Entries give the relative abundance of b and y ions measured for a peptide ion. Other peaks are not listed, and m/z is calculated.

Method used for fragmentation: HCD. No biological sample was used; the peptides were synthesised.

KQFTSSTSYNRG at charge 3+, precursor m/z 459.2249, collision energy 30
1. 596.279;100 [y5]
2. 509.247;76 [y4]
3. 346.183;42 [y3]
4. 697.326;23 [y6]
5. 592.309;14 [b5]
6. 679.341;13 [b6]
7. 505.277;10 [b4]
8. 257.161;7 [b2]
9. 404.229;6 [b3]
10. 298.643;5 [y5++]
11. 780.389;5 [b7]
12. 784.358;5 [y7]
13. 255.127;4 [y4++]
14. 349.167;3 [y6++]
15. 232.140;2 [y2]
16. 253.142;2 [b4++]

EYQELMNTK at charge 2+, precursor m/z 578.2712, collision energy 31
1. 493.244;100 [y4]
2. 735.371;100 [y6]
3. 606.328;82 [y5]
4. 362.203;71 [y3]
5. 863.429;48 [y7]
6. 248.160;37 [y2]
7. 147.113;13 [y1]
8. 293.113;8 [b2]
9. 421.172;8 [b3]
10. 303.668;5 [y5++]
11. 432.218;5 [y7++]
12. 1026.492;4 [y8]
13. 513.750;2 [y8++]
14. 550.214;2 [b4]

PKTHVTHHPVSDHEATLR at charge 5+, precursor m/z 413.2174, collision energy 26
1. 375.528;100 [y10+++]
2. 460.288;75 [y4]
3. 562.788;64 [y10++]
4. 464.728;45 [y8++]
5. 589.330;42 [y5]
6. 389.251;39 [y3]
7. 514.262;38 [y9++]
8. 469.751;32 [b8++]
9. 401.222;30 [b7++]
10. 421.212;26 [y7++]
11. 668.841;24 [b12++]
12. 363.698;23 [y6++]
13. 175.119;18 [y1]
14. 446.230;18 [b12+++]
15. 500.583;18 [y13+++]
16. 491.916;16 [b13+++]
17. 801.437;16 [b7]
18. 928.448;15 [y8]
19. 631.318;13 [y11++]
20. 282.169;11 [b5++]
21. 533.606;11 [y14+++]
22. 232.634;10 [b4++]
23. 288.203;10 [y2]
24. 466.901;10 [y12+++]
25. 313.503;8 [b8+++]
26. 464.262;8 [b4]
27. 226.155;7 [b2]
28. 726.389;7 [y6]
29. 579.292;5 [y15+++]
30. 841.416;5 [y7]
31. 378.877;4 [b10+++]
32. 664.378;4 [b6]
33. 195.129;3 [y3++]
34. 612.975;3 [y16+++]
35. 327.203;2 [b3]
36. 534.931;2 [b14+++]
37. 938.495;2 [b8]
38. 1027.517;2 [y9]
39. 1124.569;2 [y10]

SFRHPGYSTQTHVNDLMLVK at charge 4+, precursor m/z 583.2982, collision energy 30
1. 528.268;100 [b4]
2. 601.642;91 [y16+++]
3. 920.940;46 [b16++]
4. 576.601;43 [b15+++]
5. 986.460;41 [b17++]
6. 147.113;39 [y1]
7. 864.398;35 [b15++]
8. 391.209;26 [b3]
9. 743.390;22 [y13++]
10. 832.460;22 [y7]
11. 853.433;22 [y15++]
12. 246.181;20 [y2]
13. 341.675;20 [b6++]
14. 467.222;20 [b12+++]
15. 614.296;20 [b16+++]
16. 631.799;17 [b11++]
17. 824.922;17 [y14++]
18. 931.528;17 [y8]
19. 423.206;13 [b7++]
20. 534.797;11 [y9++]
21. 581.275;11 [b10++]
22. 264.638;9 [b4++]
23. 359.265;9 [y3]
24. 603.390;9 [y5]
25. 699.874;9 [y12++]
26. 1043.002;9 [b18++]
27. 466.722;7 [b8++]
28. 538.259;7 [b14+++]
29. 699.362;7 [y18+++]
30. 749.863;7 [b13++]
31. 901.959;7 [y16++]
32. 550.284;4 [y14+++]
33. 490.306;2 [y4]
34. 517.246;2 [b9++]
35. 682.342;2 [b6]
36. 845.405;2 [b7]

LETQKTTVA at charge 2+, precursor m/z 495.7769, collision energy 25
1. 243.134;100 [b2]
2. 748.420;91 [y7]
3. 802.430;30 [b7]
4. 189.123;21 [y2]
5. 374.714;21 [y7++]
6. 519.314;15 [y5]
7. 451.253;14 [b8++]
8. 647.372;12 [y6]
9. 877.463;12 [y8]
10. 344.182;9 [b3]
11. 401.719;9 [b7++]
12. 901.499;7 [b8]
13. 472.240;5 [b4]
14. 600.335;4 [b5]
15. 701.383;4 [b6]
16. 290.171;2 [y3]
17. 391.219;2 [y4]
18. 439.235;2 [y8++]